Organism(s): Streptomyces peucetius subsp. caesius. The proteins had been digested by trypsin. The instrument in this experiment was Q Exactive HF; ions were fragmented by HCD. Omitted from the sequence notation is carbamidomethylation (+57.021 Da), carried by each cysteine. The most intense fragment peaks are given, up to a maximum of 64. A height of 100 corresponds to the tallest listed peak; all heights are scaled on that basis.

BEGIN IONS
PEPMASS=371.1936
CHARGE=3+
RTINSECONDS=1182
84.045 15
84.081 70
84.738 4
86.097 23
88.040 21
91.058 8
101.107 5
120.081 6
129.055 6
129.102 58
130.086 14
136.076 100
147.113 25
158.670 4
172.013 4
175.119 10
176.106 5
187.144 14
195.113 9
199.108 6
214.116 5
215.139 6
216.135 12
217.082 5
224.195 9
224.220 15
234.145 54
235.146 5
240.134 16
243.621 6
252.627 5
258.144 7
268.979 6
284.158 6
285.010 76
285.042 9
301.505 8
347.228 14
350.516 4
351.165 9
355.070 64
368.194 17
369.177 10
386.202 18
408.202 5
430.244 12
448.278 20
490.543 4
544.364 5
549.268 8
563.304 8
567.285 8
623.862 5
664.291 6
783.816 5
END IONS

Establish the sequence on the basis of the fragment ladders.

The precursor appears at m/z 371.1936 with charge 3+; its neutral mass is 1110.559 Da.

The y series is read from the C-terminus and starts from water plus a proton (19.018):
y1 147.113: +128.095 = K
y2 234.145: +87.032 = S
y3 347.228: +113.083 = L/I
y4 448.278: +101.050 = T
y5 563.304: +115.026 = D
The gap from the last y ion to the whole peptide (MH+) is 548.26, which corresponds to an open gap

The b-ion series, read from the N-terminus, with a start of 1.007 (one proton):
b2 258.144: +257.137 = possibly E + K, or R + T (order not shown)
b3 386.202: +128.058 = Q
b4 549.268: +163.066 = Y
b5 664.291: +115.023 = D

Together the steps give [257.137]QYDTLSK, with each open stretch written as its mass. Any L could be I.

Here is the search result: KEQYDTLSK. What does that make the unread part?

257.137 = KE (calculated 257.138)
Peptide mass: 1110.556 Da (calculated).

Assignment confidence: 0.99
Fragment ions:
84.045,imm(E-H2O)
84.081,imm(K-NH3)
86.097,imm(L/I)
88.040,imm(D)
101.107,a1+
129.102,y1-H2O+
130.086,y1-NH3+
136.076,imm(Y)
147.113,y1+
187.144,internal TL-CO
215.139,internal TL
216.135,y2-H2O+
217.082,internal DT
234.145,y2+
235.146,y2+ M+1
240.134,b2-H2O+
258.144,b2+
347.228,y3+
368.194,b3-H2O+
369.177,b3-NH3+
386.202,b3+
448.278,y4+
549.268,b4+
563.304,y5+
664.291,b5+